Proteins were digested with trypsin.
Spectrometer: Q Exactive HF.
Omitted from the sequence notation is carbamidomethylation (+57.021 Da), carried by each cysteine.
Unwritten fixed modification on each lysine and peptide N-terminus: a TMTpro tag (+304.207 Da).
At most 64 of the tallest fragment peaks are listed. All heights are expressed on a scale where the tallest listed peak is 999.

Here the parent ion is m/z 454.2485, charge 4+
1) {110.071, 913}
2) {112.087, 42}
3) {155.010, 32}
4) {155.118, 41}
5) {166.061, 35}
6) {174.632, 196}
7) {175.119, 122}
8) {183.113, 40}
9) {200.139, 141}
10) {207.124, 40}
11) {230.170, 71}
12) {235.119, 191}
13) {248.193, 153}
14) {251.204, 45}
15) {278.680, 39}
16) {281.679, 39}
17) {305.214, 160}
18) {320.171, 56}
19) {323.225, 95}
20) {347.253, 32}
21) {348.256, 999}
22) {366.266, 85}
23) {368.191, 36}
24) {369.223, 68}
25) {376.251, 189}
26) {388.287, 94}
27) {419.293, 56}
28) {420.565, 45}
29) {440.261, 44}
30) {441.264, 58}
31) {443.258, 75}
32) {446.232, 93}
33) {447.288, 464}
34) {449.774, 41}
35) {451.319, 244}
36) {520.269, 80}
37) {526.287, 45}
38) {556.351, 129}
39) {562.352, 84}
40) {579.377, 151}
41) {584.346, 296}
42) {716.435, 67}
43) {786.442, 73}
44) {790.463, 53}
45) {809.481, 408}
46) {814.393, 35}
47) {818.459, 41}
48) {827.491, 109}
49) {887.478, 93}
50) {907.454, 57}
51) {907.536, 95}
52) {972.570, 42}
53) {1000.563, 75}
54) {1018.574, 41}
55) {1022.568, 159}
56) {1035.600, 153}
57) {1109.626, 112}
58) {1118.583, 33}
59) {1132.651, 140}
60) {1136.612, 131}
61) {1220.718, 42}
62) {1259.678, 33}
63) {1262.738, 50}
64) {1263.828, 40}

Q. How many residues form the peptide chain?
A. Peptide length = 10 residues.

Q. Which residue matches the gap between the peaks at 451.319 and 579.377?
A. The spacing of 128.058 matches glutamine (Q), whose residue mass is 128.059.

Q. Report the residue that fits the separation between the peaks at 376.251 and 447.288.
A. The peaks are 71.037 apart, matching alanine (A) with residue mass 71.037.

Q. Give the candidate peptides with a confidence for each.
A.
1. AAHPHS(ph)LHQK 99%

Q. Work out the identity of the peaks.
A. y1 = 451.319 | y2 = 579.377 | y3 = 716.435 | b1 = 376.251 | b2 = 447.288 | b3 = 584.346 | b5 = 818.459 | y2-NH3 = 562.352 | y2-NH3^2+ = 281.679 | y5-H3PO4^2+ = 449.774 | y6-H3PO4 = 1035.600 | y7-H3PO4 = 1132.651 | b6-H3PO4 = 887.478 | b7-H3PO4 = 1000.563 | a1 = 348.256 | a2 = 419.293 | a3 = 556.351 | a5 = 790.463 | internal HP-CO = 207.124 | internal HP = 235.119 | immonium H = 110.071 | whole tag = 305.214

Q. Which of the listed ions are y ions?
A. y1, y2 and y3.

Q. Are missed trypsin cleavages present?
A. Zero missed sites.

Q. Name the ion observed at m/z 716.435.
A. At m/z 716.435: y3, corresponding to the last 3 residues (HQK), charge 1+.